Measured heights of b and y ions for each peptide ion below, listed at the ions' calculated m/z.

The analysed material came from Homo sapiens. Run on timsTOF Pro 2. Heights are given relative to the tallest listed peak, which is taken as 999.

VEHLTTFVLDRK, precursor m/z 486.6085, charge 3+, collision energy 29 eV
240.13	434	b4++
303.21	473	y2
366.18	999	b3
389.23	551	y6++
418.24	268	y3
439.76	629	y7++
464.25	517	b8++
479.26	502	b4
490.28	375	y8++
531.32	678	y4
546.82	585	y9++
578.31	409	b10++
580.31	507	b5
615.35	940	y10++
630.39	712	y5
656.36	346	b11++
679.88	507	y11++
681.36	346	b6
777.46	273	y6
828.43	492	b7
878.51	278	y7
927.49	492	b8
979.56	234	y8
1040.58	44	b9
1092.64	253	y9
1155.60	200	b10

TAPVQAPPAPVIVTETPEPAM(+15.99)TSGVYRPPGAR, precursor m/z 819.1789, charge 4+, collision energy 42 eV
369.21	707	b4
497.27	286	b5
497.28	342	y5
568.31	438	b6
580.81	415	y11++
738.37	573	y14++
762.41	382	b8
802.90	707	y15++
833.45	359	b9
851.42	999	y16++
901.95	539	y17++
966.47	634	y18++
1016.99	528	y19++
1029.57	410	b11
1142.66	376	b12

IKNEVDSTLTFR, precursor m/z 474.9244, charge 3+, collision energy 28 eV
322.19	870	y2
350.19	796	b6++
423.24	999	y3
485.27	389	b4
536.32	777	y4
584.34	370	b5
624.83	604	b11++
637.37	487	y5
655.34	549	y11++
699.37	179	b6
724.40	419	y6
786.40	567	b7
839.43	826	y7
887.45	185	b8
938.49	456	y8
1181.58	265	y10

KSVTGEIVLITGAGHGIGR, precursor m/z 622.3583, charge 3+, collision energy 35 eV
298.67	181	y6++
315.20	116	b3
334.19	313	y7++
345.22	332	y3
358.20	230	b7++
362.70	131	y8++
402.25	247	y4
407.74	195	b8++
413.22	551	y9++
469.76	289	y10++
473.27	345	b5
526.30	170	y11++
539.30	142	y5
571.34	190	b11++
575.84	278	y12++
596.33	558	y6
602.31	328	b6
632.38	461	y13++
667.36	278	y7
715.40	601	b7
724.38	787	y8
725.41	138	y15++
775.94	203	y16++
814.47	651	b8
817.47	188	b17++
825.43	999	y9
825.47	103	y17++
868.99	168	y18++
927.55	500	b9
938.52	361	y10
1040.64	203	b10
1051.60	306	y11
1141.68	127	b11
1150.67	20	y12
1198.70	179	b12
1263.75	131	y13
1326.76	90	b14

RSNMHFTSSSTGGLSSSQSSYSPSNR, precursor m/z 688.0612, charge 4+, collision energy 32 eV
405.69	493	y7++
473.25	398	y4
489.22	265	b4
513.24	278	y9++
560.28	182	y5
626.28	236	b5
647.29	464	b12++
675.80	419	b13++
723.34	236	y6
732.34	999	b14++
775.85	398	b15++
810.37	361	y7
819.37	373	b16++
851.39	149	y17++
874.40	245	b7
897.41	348	y8
926.92	37	b18++
938.42	207	y19++
970.43	576	b19++
1025.46	294	y9
1187.52	37	b23++
1199.53	232	y11
1236.54	199	b11

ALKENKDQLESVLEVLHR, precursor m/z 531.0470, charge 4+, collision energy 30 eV
425.26	429	y3
520.79	999	b9++
524.33	826	y4
556.31	462	b5
585.31	735	b10++
597.85	892	y10++
628.83	694	b11++
653.37	875	y5
678.36	842	b12++
734.90	462	b13++
766.46	248	y6
848.96	925	b15++
865.53	322	y7
952.56	619	y8
1169.62	528	b10

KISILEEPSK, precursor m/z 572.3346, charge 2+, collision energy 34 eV
331.20	255	y3
442.30	390	b4
460.24	340	y4
555.39	312	b5
589.28	510	y5
684.43	255	b6
702.37	567	y6
813.47	638	b7
815.45	999	y7
902.48	680	y8
997.56	241	b9
1015.57	737	y9